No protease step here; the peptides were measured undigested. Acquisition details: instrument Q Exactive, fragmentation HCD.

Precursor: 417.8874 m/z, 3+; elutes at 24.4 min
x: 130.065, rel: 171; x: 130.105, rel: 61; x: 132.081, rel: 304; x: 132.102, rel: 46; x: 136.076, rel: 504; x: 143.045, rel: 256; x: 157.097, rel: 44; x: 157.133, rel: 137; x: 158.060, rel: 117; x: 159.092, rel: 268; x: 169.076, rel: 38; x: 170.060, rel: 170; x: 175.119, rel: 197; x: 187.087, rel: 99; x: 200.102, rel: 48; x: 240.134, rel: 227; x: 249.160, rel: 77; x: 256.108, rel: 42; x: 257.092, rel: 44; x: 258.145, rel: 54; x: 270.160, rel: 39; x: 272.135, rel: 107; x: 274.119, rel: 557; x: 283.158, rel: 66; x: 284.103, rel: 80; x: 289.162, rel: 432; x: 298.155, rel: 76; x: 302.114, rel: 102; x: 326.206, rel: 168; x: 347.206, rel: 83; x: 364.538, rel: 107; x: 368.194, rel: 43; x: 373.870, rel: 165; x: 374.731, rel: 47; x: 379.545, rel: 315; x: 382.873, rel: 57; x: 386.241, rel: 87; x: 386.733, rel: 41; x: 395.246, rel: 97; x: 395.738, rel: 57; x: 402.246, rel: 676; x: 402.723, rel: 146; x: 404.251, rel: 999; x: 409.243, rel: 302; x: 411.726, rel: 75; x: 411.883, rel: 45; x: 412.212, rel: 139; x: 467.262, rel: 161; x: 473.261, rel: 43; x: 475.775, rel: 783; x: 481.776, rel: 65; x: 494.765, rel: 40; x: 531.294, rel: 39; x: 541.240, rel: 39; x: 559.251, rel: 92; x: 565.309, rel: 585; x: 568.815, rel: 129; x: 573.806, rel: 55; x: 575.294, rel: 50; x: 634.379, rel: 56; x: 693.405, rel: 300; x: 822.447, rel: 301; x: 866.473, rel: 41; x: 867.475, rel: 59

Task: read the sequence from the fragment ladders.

Converting the precursor at m/z 417.8874 (3+) to neutral mass gives 1250.640 Da.

Reading from the C-terminal end, the y series starts at water plus a proton (19.018):
y1 175.119: +156.101 = R
y2 289.162: +114.043 = N
y3 402.246: +113.084 = L/I
y4 565.309: +163.063 = Y
y5 693.405: +128.096 = K
y6 822.447: +129.042 = E
From: last y ion; to: whole peptide (MH+); difference: 429.20 = a gap, not read here

Here is the b series, read from the N-terminus and starting from a proton (1.007):
b2 302.114: +301.107 = a mass that would fit D + W
b4 559.251: +257.137 = a mass that would fit E + K, or R + T

The complement of y 822.447 lies 128.09 from b 302.114: K

Partial sequence: {301.107}KEKYLNR. Any L could be I.

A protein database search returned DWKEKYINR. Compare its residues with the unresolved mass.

DW accounts for the 301.107 gap (calc. 301.106).
Calculated mass 1250.641 Da; observed 1250.640 Da.

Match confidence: 99%
Peak labels:
| m/z | ion |
|---|---|
| 136.076 | imm Y |
| 159.092 | imm W |
| 175.119 | y1 |
| 240.134 | KE-H2O internal |
| 258.145 | KE internal |
| 272.135 | y2-NH3 |
| 274.119 | a2 |
| 283.158 | y4 2+ |
| 284.103 | b2-H2O |
| 289.162 | y2 |
| 302.114 | b2 |
| 347.206 | y5 2+ |
| 379.545 | y8 3+ |
| 386.241 | KEK internal |
| 402.246 | y3 |
| 402.723 | y6-H2O 2+ |
| 411.726 | y6 2+ |
| 411.883 | p-H2O 3+ |
| 412.212 | p-NH3 3+ |
| 467.262 | y7-NH3 2+ |
| 475.775 | y7 2+ |
| 541.240 | b4-H2O |
| 559.251 | b4 |
| 565.309 | y4 |
| 568.815 | y8 2+ |
| 693.405 | y5 |
| 822.447 | y6 |